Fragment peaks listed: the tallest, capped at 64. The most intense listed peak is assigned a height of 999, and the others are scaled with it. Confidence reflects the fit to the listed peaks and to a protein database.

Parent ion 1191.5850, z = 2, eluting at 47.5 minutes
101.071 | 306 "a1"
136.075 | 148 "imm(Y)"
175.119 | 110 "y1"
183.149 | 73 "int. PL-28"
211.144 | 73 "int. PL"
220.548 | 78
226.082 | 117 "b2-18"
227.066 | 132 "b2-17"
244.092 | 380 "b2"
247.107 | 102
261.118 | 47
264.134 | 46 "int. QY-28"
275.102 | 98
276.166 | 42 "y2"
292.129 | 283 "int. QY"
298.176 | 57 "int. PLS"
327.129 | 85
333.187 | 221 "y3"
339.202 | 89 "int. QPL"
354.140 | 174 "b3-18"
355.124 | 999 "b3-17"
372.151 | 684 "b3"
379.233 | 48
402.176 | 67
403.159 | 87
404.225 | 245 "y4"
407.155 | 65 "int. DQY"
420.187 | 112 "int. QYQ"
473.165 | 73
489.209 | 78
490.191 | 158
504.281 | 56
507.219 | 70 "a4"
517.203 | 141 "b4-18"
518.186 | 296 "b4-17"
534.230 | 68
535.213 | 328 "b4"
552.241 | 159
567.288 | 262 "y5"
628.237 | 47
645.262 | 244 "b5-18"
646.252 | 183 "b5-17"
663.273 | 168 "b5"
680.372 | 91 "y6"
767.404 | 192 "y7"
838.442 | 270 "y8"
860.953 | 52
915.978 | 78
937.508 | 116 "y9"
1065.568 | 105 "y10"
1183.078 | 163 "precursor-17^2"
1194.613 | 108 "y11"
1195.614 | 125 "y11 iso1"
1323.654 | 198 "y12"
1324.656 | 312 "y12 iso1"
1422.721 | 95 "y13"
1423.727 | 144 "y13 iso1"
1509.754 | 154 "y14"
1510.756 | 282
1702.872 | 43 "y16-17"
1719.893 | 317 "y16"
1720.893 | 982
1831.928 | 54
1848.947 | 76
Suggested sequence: QDQYQPLSVEEQVASLYAGTR
Posterior probability: 99%
Runners-up: nothing close
Mods: none
Precursor error: +2.3 ppm
Intensity explained: 75%
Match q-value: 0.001
Observed mass: 2381.155 Da
Residues the ladder does not order: Q1-D2, P6-L7

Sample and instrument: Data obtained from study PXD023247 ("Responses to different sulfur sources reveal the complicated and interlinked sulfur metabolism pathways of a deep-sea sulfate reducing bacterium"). The origin of the sample is Oceanidesulfovibrio marinus. Sample details: run type: fraction series; strain: CS1; material: cells. The peptides come from proteins digested with trypsin. Mass spectrometer Q Exactive Plus, fragmentation HCD.